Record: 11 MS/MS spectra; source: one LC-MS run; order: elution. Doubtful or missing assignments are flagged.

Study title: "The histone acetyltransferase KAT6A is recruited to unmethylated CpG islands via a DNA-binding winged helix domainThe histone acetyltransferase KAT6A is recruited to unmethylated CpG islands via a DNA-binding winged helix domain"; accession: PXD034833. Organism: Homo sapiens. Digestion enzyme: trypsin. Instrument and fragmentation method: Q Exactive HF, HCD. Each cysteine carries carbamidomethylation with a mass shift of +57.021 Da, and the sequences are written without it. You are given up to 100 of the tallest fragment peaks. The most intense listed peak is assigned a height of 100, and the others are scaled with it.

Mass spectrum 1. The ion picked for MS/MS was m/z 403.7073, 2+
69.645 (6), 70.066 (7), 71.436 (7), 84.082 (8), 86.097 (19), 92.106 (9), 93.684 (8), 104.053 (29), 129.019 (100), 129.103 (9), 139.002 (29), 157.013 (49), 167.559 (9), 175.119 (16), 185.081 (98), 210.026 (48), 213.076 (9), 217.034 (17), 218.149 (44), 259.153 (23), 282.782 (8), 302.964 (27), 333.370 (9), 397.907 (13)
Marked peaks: none made
Rank 1: none found

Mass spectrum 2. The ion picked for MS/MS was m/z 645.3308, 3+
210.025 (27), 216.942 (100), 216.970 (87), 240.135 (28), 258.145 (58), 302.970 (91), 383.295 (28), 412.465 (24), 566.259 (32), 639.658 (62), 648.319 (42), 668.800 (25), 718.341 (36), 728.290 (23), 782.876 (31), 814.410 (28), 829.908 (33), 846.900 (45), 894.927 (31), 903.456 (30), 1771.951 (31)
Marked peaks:
639.66,parent-NH3(3+)
258.15,y2-H2O
846.90,y14(2+)
648.32,y5
718.34,y12(2+)
829.91,b14(2+)
894.93,y15-NH3(2+)
903.46,y15(2+)
668.80,y11(2+)
Rank 1: KLEKVMEEEGLKDEEK
Confidence in the match: 0.90
Bonds covered: 6 of 15; Protein match: Serine/threonine-protein kinase 38 (STK38, Q15208); Protein's organism: Homo sapiens

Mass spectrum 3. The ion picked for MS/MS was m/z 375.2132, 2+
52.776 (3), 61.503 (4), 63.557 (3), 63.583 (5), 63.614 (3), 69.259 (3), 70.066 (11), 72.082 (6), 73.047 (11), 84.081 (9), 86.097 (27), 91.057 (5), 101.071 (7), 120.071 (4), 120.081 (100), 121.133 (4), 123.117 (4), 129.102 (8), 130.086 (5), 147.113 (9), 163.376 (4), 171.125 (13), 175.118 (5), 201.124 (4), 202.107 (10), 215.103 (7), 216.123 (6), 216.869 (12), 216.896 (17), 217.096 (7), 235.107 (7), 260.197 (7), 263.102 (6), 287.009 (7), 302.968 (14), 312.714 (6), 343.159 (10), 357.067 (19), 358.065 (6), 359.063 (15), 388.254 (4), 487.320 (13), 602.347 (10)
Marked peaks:
120.08,imm F
86.10,imm L/I
70.07,imm P
343.16,internal SSAP
602.35,y6
147.11,y1
84.08,imm K-NH3
129.10,y1-H2O
235.11,b2
260.20,y2
217.10,b2-H2O
130.09,y1-NH3
Rank 1: FSSAPIK
Confidence in the match: 0.20
Other contenders: FSSAPLK, probability 0.20

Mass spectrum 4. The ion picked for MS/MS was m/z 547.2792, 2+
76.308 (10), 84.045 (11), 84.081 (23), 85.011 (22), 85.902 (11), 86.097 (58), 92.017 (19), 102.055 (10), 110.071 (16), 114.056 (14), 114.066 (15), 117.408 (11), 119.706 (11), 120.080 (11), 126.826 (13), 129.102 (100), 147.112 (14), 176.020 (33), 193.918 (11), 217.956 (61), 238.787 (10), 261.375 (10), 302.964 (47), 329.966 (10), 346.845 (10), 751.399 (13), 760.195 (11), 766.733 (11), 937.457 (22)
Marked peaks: none made
Rank 1: none found

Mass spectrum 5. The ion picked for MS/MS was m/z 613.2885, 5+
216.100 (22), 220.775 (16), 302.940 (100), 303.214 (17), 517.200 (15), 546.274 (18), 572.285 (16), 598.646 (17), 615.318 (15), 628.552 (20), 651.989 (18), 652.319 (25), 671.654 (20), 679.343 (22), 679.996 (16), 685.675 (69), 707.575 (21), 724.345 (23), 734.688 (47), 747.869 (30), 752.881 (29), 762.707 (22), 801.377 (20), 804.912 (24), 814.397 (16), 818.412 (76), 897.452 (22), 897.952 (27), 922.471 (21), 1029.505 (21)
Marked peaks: none made
Rank 1: no confident match

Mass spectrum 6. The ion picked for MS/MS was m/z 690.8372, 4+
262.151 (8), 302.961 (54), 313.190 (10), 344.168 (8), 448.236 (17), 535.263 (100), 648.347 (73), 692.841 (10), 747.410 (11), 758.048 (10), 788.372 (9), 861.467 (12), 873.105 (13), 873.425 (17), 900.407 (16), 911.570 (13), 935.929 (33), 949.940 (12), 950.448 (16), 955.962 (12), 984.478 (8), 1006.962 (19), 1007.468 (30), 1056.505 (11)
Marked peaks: none made
Rank 1: no reliable match

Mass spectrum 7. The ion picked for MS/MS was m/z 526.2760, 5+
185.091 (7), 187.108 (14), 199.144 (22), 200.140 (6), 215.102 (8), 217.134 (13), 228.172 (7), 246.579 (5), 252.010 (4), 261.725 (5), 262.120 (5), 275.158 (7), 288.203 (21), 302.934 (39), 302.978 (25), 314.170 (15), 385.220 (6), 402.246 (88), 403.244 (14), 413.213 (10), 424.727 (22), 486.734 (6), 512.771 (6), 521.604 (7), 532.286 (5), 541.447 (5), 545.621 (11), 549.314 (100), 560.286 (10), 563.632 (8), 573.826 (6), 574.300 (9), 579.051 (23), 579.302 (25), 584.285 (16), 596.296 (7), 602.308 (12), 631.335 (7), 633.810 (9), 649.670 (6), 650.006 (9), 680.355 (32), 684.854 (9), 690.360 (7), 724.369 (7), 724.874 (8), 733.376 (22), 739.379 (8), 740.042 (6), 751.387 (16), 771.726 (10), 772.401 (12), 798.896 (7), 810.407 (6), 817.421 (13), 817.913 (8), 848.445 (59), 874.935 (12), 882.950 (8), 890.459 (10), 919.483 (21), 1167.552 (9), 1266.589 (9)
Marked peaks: none made
Rank 1: no peptide assigned

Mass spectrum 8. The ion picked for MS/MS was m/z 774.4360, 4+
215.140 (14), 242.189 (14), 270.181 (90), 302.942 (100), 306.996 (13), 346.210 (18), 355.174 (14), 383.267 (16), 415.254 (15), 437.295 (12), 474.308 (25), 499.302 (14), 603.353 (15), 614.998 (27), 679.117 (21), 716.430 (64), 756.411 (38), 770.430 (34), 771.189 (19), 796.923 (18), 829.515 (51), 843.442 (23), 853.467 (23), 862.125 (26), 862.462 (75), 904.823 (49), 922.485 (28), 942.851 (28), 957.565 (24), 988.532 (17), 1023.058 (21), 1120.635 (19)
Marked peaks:
270.18,b3
862.46,y23(3+) 13C
716.43,y7
829.52,y8
904.82,y24(3+)
615.00,y16(3+)
862.13,y23(3+)
474.31,y5
957.57,y9
853.47,y15(2+)
1120.64,y10
346.21,y4
383.27,b4
603.35,y6
415.25,y8(2+)
242.19,a3
215.14,internal IT
Rank 1: GVIIKGLEEITVHNKDEVYQILEKGAAK
Confidence in the match: 0.90
Bonds covered: 12 of 27; Protein match: Kinesin-like protein KIF11 (KIF11, P52732); Protein's organism: Homo sapiens

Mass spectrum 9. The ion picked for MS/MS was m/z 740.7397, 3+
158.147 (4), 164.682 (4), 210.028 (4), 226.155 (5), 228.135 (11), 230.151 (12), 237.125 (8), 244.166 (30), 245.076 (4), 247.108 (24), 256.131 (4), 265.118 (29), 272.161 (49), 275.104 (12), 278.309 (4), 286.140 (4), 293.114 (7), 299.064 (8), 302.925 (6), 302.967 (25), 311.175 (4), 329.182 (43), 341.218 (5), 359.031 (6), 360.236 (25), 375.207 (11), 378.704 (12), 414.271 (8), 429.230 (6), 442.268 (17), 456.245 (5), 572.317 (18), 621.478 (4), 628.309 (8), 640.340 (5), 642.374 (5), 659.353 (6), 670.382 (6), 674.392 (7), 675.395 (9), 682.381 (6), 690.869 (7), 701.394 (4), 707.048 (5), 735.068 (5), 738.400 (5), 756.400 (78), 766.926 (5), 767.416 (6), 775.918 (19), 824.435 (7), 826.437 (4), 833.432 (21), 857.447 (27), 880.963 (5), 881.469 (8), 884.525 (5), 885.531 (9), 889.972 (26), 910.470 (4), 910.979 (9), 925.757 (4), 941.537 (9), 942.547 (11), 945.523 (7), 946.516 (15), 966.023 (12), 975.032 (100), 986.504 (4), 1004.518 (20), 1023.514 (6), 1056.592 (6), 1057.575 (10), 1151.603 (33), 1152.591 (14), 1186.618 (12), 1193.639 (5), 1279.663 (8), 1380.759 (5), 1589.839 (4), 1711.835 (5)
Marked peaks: none made
Rank 1: no reliable match

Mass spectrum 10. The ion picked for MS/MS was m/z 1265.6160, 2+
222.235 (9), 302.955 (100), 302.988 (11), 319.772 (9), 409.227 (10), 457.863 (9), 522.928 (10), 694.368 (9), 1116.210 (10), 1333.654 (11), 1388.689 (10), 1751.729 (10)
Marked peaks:
409.23,b4
694.37,b6
Rank 1: HGTIERTSNGQHFHLTSTFTMK
Confidence in the match: 0.45

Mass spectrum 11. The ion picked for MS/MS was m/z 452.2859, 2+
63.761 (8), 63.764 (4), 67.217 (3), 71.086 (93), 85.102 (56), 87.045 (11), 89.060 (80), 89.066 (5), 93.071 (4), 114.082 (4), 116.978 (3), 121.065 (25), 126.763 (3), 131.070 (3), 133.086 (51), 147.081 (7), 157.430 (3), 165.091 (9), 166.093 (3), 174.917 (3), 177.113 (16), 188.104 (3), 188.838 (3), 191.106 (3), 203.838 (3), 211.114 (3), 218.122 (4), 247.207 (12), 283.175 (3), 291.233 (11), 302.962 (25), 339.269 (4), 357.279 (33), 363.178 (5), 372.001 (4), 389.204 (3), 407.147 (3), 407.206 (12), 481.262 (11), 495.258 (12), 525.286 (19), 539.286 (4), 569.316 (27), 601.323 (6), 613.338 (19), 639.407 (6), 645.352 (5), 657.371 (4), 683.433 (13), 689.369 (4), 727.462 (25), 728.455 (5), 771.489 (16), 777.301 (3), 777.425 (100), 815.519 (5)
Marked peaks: none made
Rank 1: not identified